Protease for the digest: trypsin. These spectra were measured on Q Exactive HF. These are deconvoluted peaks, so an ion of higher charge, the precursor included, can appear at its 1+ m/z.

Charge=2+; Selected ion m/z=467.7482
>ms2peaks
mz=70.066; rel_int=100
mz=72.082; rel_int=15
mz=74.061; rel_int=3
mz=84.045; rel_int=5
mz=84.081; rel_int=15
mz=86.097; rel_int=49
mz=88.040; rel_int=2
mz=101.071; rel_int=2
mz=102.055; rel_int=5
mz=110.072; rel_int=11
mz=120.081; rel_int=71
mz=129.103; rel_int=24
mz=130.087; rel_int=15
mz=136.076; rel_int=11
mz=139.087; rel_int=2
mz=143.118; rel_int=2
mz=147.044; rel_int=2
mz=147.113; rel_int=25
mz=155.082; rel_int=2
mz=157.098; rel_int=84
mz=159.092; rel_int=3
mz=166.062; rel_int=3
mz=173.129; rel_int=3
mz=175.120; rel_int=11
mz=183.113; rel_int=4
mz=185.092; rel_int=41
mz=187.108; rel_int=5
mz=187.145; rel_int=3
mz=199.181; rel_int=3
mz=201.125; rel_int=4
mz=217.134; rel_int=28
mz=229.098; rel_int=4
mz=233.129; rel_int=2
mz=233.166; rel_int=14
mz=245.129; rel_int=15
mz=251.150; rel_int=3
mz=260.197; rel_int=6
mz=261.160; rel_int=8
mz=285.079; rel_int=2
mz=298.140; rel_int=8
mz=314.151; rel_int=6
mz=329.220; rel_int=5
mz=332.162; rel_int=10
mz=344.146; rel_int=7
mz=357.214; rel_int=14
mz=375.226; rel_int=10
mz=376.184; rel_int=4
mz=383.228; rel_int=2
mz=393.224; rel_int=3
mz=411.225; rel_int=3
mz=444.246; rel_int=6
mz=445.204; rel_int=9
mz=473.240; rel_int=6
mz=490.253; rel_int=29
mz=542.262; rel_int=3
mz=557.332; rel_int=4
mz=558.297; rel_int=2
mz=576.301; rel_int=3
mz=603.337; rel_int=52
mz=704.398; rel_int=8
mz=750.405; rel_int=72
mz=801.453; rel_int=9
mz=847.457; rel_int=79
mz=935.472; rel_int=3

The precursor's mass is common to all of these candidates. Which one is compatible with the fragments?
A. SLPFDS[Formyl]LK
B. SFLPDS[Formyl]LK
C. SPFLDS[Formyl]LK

Option C. Match counts for b and y ions: 6 for A, 5 for B and 9 for C.

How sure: very likely
Ions assigned: imm P 70.07 | imm K-NH3 84.08 | imm L/I 86.10 | imm D 88.04 | imm F 120.08 | y1-H2O 129.10 | y1-NH3 130.09 | y1 147.11 | a2 157.10 | b2 185.09 | internal PF-CO 217.13 | internal FL-CO 233.17 | internal PF 245.13 | y2 260.20 | internal FL 261.16 | b3-H2O 314.15 | b3 332.16 | internal LDS[Formyl] 344.15 | y3-H2O 357.21 | y3 375.23 | internal PFLD 473.24 | y4 490.25 | b5-H2O 542.26 | y5 603.34 | y6 750.41 | y7 847.46